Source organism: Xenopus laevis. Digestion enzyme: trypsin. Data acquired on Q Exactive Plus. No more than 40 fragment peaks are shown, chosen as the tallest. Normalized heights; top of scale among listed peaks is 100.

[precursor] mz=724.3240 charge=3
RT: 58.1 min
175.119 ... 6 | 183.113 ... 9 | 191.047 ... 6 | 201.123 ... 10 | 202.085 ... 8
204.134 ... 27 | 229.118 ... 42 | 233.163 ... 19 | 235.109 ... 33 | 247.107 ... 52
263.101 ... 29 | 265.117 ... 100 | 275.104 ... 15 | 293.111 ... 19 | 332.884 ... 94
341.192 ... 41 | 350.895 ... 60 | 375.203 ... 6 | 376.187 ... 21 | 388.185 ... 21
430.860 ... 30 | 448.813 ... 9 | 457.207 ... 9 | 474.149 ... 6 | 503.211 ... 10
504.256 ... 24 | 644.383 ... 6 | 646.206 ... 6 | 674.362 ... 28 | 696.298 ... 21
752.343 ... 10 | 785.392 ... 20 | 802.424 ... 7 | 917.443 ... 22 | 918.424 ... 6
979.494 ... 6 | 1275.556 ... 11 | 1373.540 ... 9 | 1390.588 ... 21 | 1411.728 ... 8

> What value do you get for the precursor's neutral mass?
The calculation (m/z − 1.00728) × 3 returns 2169.950 Da.

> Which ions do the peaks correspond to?
204.134 is y2; 341.192 is y3; 504.256 is y4; 674.362 is y6; 802.424 is y7; 917.443 is y8; 1275.556 is y11; 1390.588 is y12; 752.343 is y13++; 293.111 is b2; 785.392 is y7-NH3; 275.104 is b2-H2O; 388.185 is b3-H2O; 503.211 is b4-H2O; 265.117 is a2; 201.123 is int(LD-CO); 229.118 is int(LD); 235.109 is int(DF-CO); 263.101 is int(DF); 376.187 is int(LDF); 474.149 is int(DDDQ)

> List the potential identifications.
EYLDFLDDDQDQGLYHGK (confident)

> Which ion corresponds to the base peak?
m/z 265.117 is a2: the first 2 residues (EY), charge 1+, minus CO.

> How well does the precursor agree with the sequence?
Theoretical m/z 724.3236; mass error +0.5 ppm.

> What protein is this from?
Maternal DNA replication licensing factor mcm3 (mmcm3, P49739), residues 18 to 35.

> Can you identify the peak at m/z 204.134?
m/z 204.134 is identified as y2, representing the last 2 residues (GK), charge 1+.